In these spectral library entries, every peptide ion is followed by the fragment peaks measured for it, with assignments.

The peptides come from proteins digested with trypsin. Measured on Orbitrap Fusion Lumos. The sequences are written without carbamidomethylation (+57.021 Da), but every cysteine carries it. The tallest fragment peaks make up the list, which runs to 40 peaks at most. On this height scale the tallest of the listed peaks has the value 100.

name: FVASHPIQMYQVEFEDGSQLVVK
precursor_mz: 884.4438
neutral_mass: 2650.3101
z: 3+
mz: [101.071,120.081,129.102,136.076,147.112,201.122,219.149,229.119,231.112,246.181,247.143,249.123,277.117,292.129,296.135,339.205,345.250,440.740,458.333,506.258,514.277,524.264,542.271,600.308,634.331,730.446,752.419,845.472,880.464,881.455,974.518,1011.509,1056.492,1121.582,1174.579,1232.601,1250.623,1302.641,1303.617,1960.734]
intensity: [16,59,15,80,25,10,22,13,13,24,14,13,13,28,12,17,17,11,10,14,12,12,23,11,20,34,25,39,54,15,38,100,11,45,54,13,44,32,19,11]
ion: ["Q immonium","F immonium","y1-H2O","Y immonium","y1","int(VE-CO)","a2","int(VE)",null,"y2","b2","int(EF-CO)","int(EF)","int(YQ)","int(ASH)","int(PIQ)","y3","b8 2+","y4","b9 2+","a5","b5-H2O","b5",null,null,"y7","b7","y8","b8",null,"y9","b9",null,"y10","b10","y11-H2O","y11","b11",null,null]
Estimated confidence: 0.99

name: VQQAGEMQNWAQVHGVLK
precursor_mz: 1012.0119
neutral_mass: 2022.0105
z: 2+
mz: [101.071,110.071,117.102,147.113,187.071,200.103,211.107,228.134,240.097,257.124,258.106,260.196,294.155,311.134,339.165,356.194,368.155,369.139,386.170,407.240,416.286,497.199,535.337,553.345,592.318,652.415,763.449,780.468,851.507,892.443,1037.588,1151.627,1262.657,1279.685,1389.722,1410.724,1419.626,1596.783,1668.824,2023.063]
intensity: [20,11,30,14,20,17,29,87,16,22,16,22,32,18,14,46,20,20,11,22,49,17,15,100,12,36,12,25,50,12,38,40,19,17,18,31,12,30,18,69]
ion: ["Q immonium","H immonium",null,"y1","int(GE)","int(QA)","b2-NH3","b2","int(AGE-H2O)","int(QQ)","int(AGE)","y2","int(VHG)",null,"b3-NH3","b3",null,null,"int(QAGE)","int(HGVL)","y4",null,null,"y5",null,"y6","y7-NH3","y7","y8",null,"y9","y10","y11-NH3","y11",null,"y12",null,"y14",null,null]
Estimated confidence: 0.99

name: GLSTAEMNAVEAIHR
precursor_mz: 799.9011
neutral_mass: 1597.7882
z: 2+
mz: [129.102,143.118,169.133,171.076,171.113,173.092,175.119,197.128,201.086,240.133,242.113,258.145,284.158,295.151,302.134,312.177,323.171,341.181,389.167,394.208,402.234,412.218,425.261,496.300,625.340,724.409,795.445,875.413,892.463,909.487,1019.463,1023.496,1040.527,1085.500,1151.548,1169.570,1223.589,1240.607,1341.659,1428.688]
intensity: [8,31,5,12,21,6,29,9,8,11,10,8,5,11,7,34,10,14,7,8,4,6,11,35,46,46,49,5,14,89,5,6,100,6,17,83,7,52,16,13]
ion: [null,"a2",null,null,"b2","int(TA)","y1",null,"int(AE)","b3-H2O",null,"b3",null,"y2-NH3","int(TAE)","y2",null,"b4-H2O","int(STAE)",null,null,"b5-H2O","y3","y4","y5","y6","y7",null,"y8-NH3","y8",null,"y9-NH3","y9","b11-H2O",null,"y10","y11-NH3","y11","y12","y13"]
Estimated confidence: 0.99

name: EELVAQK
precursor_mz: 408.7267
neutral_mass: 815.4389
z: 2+
mz: [101.070,102.055,110.071,120.080,129.065,129.102,130.086,136.075,147.113,167.081,183.076,185.164,195.076,200.102,213.086,213.159,231.097,233.164,234.168,240.134,241.081,251.150,257.161,258.144,259.093,260.196,261.158,275.171,299.170,311.171,326.169,346.207,352.689,354.166,369.240,423.257,445.276,473.246,558.360,636.307]
intensity: [7,16,29,8,8,39,28,28,70,7,12,23,15,23,16,11,25,7,11,6,22,7,15,31,12,21,7,22,6,14,9,100,7,22,7,6,59,10,27,7]
ion: ["Q immonium","a1",null,null,null,"y1-H2O","y1-NH3",null,"y1",null,null,"int(LV-CO)",null,"int(AQ)",null,"int(LV)","a2",null,null,null,"b2-H2O",null,"y2-H2O","y2-NH3","b2",null,null,"y2","int(VAQ)",null,null,"y3",null,"b3-H2O",null,null,"y4",null,"y5",null]
Estimated confidence: 0.98